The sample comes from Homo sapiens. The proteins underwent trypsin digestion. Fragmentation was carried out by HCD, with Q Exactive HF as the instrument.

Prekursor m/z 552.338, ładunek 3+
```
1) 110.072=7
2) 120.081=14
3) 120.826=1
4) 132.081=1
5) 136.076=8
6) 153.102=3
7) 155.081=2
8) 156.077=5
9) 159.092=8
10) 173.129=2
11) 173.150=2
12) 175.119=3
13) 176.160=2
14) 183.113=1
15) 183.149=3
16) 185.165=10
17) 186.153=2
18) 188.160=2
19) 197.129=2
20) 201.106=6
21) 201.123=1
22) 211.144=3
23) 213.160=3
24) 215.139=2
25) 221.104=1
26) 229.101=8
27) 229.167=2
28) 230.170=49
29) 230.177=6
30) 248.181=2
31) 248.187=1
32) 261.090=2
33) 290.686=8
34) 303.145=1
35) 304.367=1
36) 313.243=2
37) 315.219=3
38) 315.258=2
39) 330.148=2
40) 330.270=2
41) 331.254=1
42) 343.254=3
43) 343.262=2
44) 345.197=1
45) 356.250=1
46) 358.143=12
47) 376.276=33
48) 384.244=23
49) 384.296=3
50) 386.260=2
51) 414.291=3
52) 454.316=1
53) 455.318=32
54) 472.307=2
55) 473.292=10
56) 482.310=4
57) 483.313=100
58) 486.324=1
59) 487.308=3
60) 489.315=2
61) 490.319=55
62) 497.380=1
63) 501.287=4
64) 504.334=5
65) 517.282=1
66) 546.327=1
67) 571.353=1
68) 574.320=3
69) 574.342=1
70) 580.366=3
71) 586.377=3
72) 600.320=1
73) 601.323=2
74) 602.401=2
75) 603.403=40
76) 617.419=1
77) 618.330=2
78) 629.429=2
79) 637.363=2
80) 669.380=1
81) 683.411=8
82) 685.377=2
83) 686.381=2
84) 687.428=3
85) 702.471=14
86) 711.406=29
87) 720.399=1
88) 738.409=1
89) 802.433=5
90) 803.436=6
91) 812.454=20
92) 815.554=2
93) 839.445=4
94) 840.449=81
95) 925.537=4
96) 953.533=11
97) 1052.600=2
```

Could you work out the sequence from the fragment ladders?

With m/z 552.338 and charge 3+, the precursor has a neutral mass of 1653.992 Da.

In the y series, reading runs from the C-terminus and begins at water plus a proton (19.018):
y1 376.276: +357.258 = K(+229.16)
y2 490.319: +114.043 = N
y3 603.403: +113.084 = L/I
y4 702.471: +99.068 = V
y5 815.554: +113.083 = L/I
Difference between MH+ and the last y ion: 839.45 = a stretch of undetermined residues

Reading from the N-terminal end, the b series starts at a proton (1.007):
b2 384.244: +383.237 = a mass that would fit G + P, after taking off the terminal +229.16
b3 483.313: +99.069 = V
b4 580.366: +97.053 = P
b5 711.406: +131.040 = M
b6 840.449: +129.043 = E
b7 953.533: +113.084 = L/I
b8 1052.600: +99.067 = V
Mass difference, last b ion to MH+ minus H2O: 584.39 = a stretch of undetermined residues

These steps get as far as {383.237}VPMELVLNK[TMT6plex], leaving the gaps open. L stands for leucine or isoleucine, which have the same mass.

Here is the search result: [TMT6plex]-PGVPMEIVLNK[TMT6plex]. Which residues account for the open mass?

- [TMT6plex]-PG: calculated 383.237, observed 383.237
Whole peptide: calculated 1653.989 Da, measured 1653.992.

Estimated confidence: 99%
Peaks accounted for:
- 185.165: int(IV-CO)
- 197.129: int(VP)
- 201.106: int(PM-CO)
- 213.160: int(IV)
- 229.101: int(PM)
- 230.170: tag ion
- 261.090: int(ME)
- 356.250: a2
- 358.143: int(PME)
- 376.276: y1
- 384.244: b2
- 455.318: a3
- 472.307: y2-H2O
- 473.292: y2-NH3
- 483.313: b3
- 490.319: y2
- 580.366: b4
- 586.377: y3-NH3
- 603.403: y3
- 683.411: a5
- 702.471: y4
- 711.406: b5
- 812.454: a6
- 815.554: y5
- 840.449: b6
- 925.537: a7
- 953.533: b7
- 1052.600: b8